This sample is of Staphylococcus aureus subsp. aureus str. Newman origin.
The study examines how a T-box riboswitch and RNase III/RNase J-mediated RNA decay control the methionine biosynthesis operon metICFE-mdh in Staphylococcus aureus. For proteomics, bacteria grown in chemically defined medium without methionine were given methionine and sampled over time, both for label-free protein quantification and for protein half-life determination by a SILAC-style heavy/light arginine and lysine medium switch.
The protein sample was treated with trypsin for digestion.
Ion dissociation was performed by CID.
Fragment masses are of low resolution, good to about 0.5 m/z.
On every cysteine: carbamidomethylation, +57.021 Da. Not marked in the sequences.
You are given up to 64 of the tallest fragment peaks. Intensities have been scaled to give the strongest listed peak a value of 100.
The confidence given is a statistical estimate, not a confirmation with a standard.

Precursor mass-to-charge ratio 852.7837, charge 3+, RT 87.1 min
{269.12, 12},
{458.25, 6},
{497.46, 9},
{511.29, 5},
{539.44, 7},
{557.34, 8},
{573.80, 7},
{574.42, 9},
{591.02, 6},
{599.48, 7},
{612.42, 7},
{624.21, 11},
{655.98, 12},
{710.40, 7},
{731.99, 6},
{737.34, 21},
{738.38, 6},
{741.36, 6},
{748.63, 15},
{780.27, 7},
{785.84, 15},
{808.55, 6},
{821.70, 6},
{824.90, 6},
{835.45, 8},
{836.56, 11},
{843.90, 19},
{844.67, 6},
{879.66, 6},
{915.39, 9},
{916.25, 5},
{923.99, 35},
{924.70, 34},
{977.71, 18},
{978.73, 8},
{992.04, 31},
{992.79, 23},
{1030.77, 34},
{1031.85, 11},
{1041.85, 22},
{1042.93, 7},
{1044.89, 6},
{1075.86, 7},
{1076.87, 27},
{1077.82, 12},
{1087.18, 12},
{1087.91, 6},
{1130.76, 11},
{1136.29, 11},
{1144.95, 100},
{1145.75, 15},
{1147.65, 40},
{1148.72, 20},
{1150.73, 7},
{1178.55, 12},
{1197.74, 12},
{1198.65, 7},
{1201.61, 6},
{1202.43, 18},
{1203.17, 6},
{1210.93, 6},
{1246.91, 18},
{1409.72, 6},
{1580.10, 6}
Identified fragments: y2 +NK[Label:13C(6)15N(2)] at 269.12 | y4 +LD at 497.46 | y5 +D at 612.42 | y6 +K[Label:13C(6)15N(2)] at 748.63 | y8 +ND at 977.71 | y9 +V at 1076.87 | y10 +A at 1147.65 | y11 +V at 1246.91 | y11²⁺ at 624.21 | y13²⁺ +NI at 737.34 | y16²⁺ +PYI at 923.99 | y17²⁺ +K[Label:13C(6)15N(2)] at 992.04 | y18²⁺ +V at 1041.85 | y21²⁺ +SDA at 1178.55 | b6 at 574.42 | b7 +K[Label:13C(6)15N(2)] at 710.40 | b11 at 1197.74 | b11²⁺ at 599.48 | b12²⁺ +I at 655.98 | b14²⁺ +VA at 741.36 | b15 +V at 1580.10 | b19²⁺ at 1030.77 | b20²⁺ +L at 1087.18 | b21²⁺ +D at 1144.95 | y10-NH3 at 1130.76 | y16-H2O²⁺ at 915.39 | b5-NH3 at 458.25 | b6-NH3 at 557.34 | y8 13C at 978.73 | y9 13C at 1077.82 | y10 13C at 1148.72 | b11 13C at 1198.65
ID: SNSDAVK[Label:13C(6)15N(2)]PYINIVAVNDK[Label:13C(6)15N(2)]DLDNK[Label:13C(6)15N(2)], 99%
Molecular formula: C91[13C]18H178N24[15N]6O39
Calculated mass: 2555.3293 Da
Precursor error: -0.0 ppm
Bond coverage: 15 of 22
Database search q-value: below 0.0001
Protein match: Lipoprotein (NWMN_0428, A0A0H3K722)
Protein positions: 213-235
Taxon: Staphylococcus aureus
Residues the ladder does not order: S1-N2, S3-A5, P8-I10, N16-D17, N22-K23